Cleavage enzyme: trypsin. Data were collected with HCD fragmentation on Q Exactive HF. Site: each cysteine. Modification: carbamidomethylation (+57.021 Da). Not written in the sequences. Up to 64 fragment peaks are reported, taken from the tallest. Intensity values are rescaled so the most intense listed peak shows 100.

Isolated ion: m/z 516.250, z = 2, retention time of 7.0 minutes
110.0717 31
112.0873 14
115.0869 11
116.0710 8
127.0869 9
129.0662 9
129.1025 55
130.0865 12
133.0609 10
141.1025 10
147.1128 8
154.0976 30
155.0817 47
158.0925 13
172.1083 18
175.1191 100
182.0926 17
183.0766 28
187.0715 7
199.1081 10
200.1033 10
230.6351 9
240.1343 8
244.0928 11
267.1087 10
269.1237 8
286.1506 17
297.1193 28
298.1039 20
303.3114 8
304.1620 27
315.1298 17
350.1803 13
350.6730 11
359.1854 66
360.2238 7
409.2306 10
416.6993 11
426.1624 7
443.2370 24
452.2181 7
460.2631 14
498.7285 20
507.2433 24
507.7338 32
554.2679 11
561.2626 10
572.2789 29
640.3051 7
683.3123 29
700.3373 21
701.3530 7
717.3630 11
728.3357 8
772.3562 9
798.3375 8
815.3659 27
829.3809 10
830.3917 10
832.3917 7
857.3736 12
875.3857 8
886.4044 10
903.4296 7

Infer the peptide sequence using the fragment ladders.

The precursor is at m/z 516.250, its charge is 2+, and its neutral mass is 1030.485 Da.

With water plus a proton (19.018) as the starting point, the y ladder from the C-terminus reads:
y1 175.1191: +156.1013 = R
y2 304.1620: +129.0429 = E
y3 460.2631: +156.1011 = R
y5 717.3630: +257.0999 = a gap that may be A + W, or C(+57.02) + P, or E + Q (this step gives no order)
y6 832.3917: +115.0287 = D
y7 903.4296: +71.0379 = A
Between the last y ion and the whole peptide (MH+): 128.06 = Q

b fragments, read from the N-terminus, starting with one proton (1.007):
b2 200.1033: +199.0960 = a gap that may be A + Q (this step gives no order)
b3 315.1298: +115.0265 = D
b(n) 728.3357: +413.2059 = a gap (residues unknown)
b(n) 857.3736: +129.0379 = E
Subtract the last b ion from the whole peptide (MH+, less water): 156.11 = R

Putting the steps together: QAD<257.0999>RER. This is not a full sequence.

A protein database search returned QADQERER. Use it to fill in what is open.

257.0999 Da is QE, whose residues add up to 257.101.
Total: 1030.479 Da calculated, 1030.485 Da from the precursor.

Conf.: firm, 99%
Fragment annotation:
mz,ion
175.1191,y1
359.1854,y5(2+)
507.7338,precursor-NH3(2+)
572.2789,y4-NH3
183.0766,b2-NH3
297.1193,b3-H2O
304.1620,y2
815.3659,y6-NH3
507.2433,precursor-H2O(2+)
443.2370,y3-NH3
700.3373,y5-NH3
298.1039,b3-NH3
172.1083,a2
315.1298,b3
286.1506,y2-H2O
182.0926,b2-H2O
112.0873,imm. R-NH3
460.2631,y3
158.0925,y1-NH3
350.1803,y5-H2O(2+)
857.3736,b7
717.3630,y5
244.0928,internal DQ
416.6993,y6(2+)
350.6730,y5-NH3(2+)
830.3917,a7 iso1
886.4044,y7-NH3
829.3809,a7
200.1033,b2
728.3357,b6
452.2181,y7(2+)
426.1624,b4-NH3
832.3917,y6
903.4296,y7
187.0715,internal AD